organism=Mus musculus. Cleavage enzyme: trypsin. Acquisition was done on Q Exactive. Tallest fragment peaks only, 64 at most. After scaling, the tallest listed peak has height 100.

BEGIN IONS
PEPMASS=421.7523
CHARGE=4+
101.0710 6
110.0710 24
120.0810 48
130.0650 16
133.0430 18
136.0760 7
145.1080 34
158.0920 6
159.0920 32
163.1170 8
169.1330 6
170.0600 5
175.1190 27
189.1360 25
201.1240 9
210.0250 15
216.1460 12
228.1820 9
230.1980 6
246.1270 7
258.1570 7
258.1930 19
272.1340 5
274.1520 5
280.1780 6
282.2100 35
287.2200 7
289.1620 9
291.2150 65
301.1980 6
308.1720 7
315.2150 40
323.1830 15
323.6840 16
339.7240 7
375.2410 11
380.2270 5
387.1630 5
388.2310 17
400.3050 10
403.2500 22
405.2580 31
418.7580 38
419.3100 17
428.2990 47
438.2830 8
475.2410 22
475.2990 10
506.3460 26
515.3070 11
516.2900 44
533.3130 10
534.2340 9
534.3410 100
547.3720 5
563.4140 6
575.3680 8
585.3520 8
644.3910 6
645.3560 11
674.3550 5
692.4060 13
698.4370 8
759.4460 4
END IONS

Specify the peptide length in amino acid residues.
It contains 11 residues.

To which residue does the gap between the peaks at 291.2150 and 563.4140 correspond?
The observed gap, 272.1990, agrees with the residue mass of lysine (K) with an iTRAQ 4-plex tag, 272.1970.

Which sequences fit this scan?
{"(itraq4)-AVIFC(cam)LSADK(itraq4)K(itraq4)": "high"}

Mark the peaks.
ion	m/z
Imm-F	120.0810
Imm-C(cam)	133.0430
whole tag	145.1080
b1	216.1460
y2^2+	282.2100
a2	287.2200
y1	291.2150
b2	315.2150
y3^2+	339.7240
y4^2+	375.2410
a3	400.3050
y5^2+	418.7580
b3	428.2990
y6^2+	475.2990
a4	547.3720
y2	563.4140
b4	575.3680

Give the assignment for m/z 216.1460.
The ion b1 gives the peak at m/z 216.1460; it corresponds to the first residue (A), charge 1+.

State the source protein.
Destrin (Dstn, Q9R0P5), residues 35 to 45.

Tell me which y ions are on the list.
y1, y2, y3, y4, y5 and y6.